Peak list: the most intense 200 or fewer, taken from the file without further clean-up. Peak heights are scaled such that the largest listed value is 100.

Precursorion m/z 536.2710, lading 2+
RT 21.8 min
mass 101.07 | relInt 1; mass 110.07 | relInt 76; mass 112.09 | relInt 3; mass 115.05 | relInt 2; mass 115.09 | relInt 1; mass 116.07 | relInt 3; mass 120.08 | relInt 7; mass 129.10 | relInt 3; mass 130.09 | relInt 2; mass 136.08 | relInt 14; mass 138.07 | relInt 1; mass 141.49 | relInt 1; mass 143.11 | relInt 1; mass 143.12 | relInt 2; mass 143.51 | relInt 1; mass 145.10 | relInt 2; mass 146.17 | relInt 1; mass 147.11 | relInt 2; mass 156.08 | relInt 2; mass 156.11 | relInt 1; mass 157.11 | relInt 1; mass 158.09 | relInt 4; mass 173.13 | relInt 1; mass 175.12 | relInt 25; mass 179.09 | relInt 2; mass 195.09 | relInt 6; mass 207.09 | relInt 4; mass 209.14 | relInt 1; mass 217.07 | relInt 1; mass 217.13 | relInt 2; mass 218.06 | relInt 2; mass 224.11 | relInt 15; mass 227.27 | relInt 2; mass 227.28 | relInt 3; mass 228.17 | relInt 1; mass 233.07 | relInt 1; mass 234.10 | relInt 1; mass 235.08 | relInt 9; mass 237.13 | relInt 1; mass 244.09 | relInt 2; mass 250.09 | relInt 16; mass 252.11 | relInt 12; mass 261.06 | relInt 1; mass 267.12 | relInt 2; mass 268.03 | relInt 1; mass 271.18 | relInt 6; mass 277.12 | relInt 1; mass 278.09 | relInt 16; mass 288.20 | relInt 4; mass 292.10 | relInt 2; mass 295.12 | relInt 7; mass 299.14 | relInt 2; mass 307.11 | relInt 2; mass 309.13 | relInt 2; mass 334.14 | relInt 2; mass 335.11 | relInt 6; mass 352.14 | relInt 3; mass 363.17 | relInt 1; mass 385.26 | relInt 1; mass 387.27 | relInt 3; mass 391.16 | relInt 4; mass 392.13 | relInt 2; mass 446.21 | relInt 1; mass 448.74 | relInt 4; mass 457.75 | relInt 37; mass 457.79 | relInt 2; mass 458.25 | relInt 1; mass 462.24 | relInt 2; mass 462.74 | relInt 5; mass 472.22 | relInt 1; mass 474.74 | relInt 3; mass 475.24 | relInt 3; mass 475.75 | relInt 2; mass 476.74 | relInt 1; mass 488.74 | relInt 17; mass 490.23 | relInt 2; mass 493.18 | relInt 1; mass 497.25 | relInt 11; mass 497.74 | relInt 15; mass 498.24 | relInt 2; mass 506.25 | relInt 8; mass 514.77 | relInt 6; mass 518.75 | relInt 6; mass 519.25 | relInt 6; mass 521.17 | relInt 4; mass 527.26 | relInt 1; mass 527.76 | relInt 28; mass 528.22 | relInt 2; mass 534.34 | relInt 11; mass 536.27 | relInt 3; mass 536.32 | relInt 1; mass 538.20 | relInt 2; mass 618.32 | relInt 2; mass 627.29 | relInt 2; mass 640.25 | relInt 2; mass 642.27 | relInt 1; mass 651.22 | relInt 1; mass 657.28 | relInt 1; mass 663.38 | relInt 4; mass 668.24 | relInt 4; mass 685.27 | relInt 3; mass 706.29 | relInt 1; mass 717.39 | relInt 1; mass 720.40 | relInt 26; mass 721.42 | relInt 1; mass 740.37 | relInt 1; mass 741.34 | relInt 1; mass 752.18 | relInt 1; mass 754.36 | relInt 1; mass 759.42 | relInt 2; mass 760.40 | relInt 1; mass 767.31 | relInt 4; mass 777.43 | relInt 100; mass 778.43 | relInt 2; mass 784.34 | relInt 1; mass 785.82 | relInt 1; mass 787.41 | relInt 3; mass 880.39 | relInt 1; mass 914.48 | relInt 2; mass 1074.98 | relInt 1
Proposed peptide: [Carbamyl]-NHGGEFVLR - likely
Measured neutral mass: 1070.527 Da
Matched peaks:
110.07	immonium H
112.09	immonium R-NH3
115.05	internal GG
120.08	immonium F
157.11	y1-H2O+
158.09	y1-NH3+
175.12	y1+
195.09	internal HG
244.09	internal GGE
252.11	internal HGG
267.12	a2+
271.18	y2-NH3+
277.12	internal EF
278.09	b2-NH3+
288.20	y2+
295.12	b2+
334.14	internal GEF
335.11	b3-NH3+
352.14	b3+
387.27	y3+
391.16	internal GGEF
392.13	b4-NH3+
448.74	y8-H2O++
457.75	y8++
458.25	y8++ M+1
521.17	b5-NH3+
527.26	parent-H2O++
527.76	parent-NH3++
534.34	y4+
536.27	parent++
538.20	b5+
657.28	a6+
663.38	y5+
668.24	b6-NH3+
685.27	b6+
720.40	y6+
759.42	y7-H2O+
760.40	y7-NH3+
767.31	b7-NH3+
777.43	y7+
778.43	y7+ M+1
784.34	b7+
880.39	b8-NH3+
914.48	y8+

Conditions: Proteins were subjected to digestion with trypsin. The method of fragmentation was HCD.